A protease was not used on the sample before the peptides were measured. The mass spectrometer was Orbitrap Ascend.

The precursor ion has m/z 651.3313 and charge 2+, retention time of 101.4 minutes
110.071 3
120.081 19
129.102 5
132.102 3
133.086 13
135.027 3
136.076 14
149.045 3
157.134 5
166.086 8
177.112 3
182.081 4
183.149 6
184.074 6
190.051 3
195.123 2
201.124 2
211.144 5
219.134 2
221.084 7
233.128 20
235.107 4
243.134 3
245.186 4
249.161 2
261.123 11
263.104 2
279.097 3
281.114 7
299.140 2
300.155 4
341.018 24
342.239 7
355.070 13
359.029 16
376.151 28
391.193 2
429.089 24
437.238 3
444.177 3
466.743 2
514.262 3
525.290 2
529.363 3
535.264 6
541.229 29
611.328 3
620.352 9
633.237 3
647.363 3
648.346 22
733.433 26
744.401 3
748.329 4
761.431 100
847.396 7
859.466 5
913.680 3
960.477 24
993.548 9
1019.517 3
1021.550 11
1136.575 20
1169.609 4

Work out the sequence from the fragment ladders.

Precursor (2+) at m/z 651.3313: neutral mass 1300.648 Da.

We read the y series from the C-terminus, starting from water plus a proton (19.018):
y1 166.086: +147.068 = F
y2 281.114: +115.028 = D
y3 444.177: +163.063 = Y
y4 541.229: +97.052 = P
MH+ - last y ion: 760.43 = residues not identified by this step

b ladder, read from the N-terminal end, beginning with a proton (1.007):
b? 535.264: +534.257 = residues not identified by this step
b? 648.346: +113.082 = L/I
b? 761.431: +113.085 = L/I
b? 1021.550: +260.119 = a gap that may be L/I + M(+15.99), or P + Y (this step gives no order)
b? 1136.575: +115.025 = D
Subtracting water and the last b ion from MH+: 147.07 = F

Putting the steps together: <534.257>LLPYDF. This is not a full sequence. L stands for leucine or isoleucine, which have the same mass.

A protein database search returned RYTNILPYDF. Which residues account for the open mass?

RYTN accounts for the 534.257 gap (calc. 534.255).
The whole peptide comes to 1300.645 Da, against 1300.648 measured.

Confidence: confident, 99%
Peak annotations: 166.09 [y1+], 281.11 [y2+], 444.18 [y3+], 541.23 [y4+], 535.26 [b4+], 648.35 [b5+], 761.43 [b6+], 1021.55 [b8+], 1136.58 [b9+], 263.10 [y2-H2O+], 744.40 [b6-NH3+], 620.35 [a5+], 733.43 [a6+], 993.55 [a8+], 183.15 [internal LP-CO], 211.14 [internal LP], 233.13 [internal PY-CO], 261.12 [internal PY], 279.10 [internal YD], 376.15 [internal PYD], 120.08 [Imm-F], 136.08 [Imm-Y]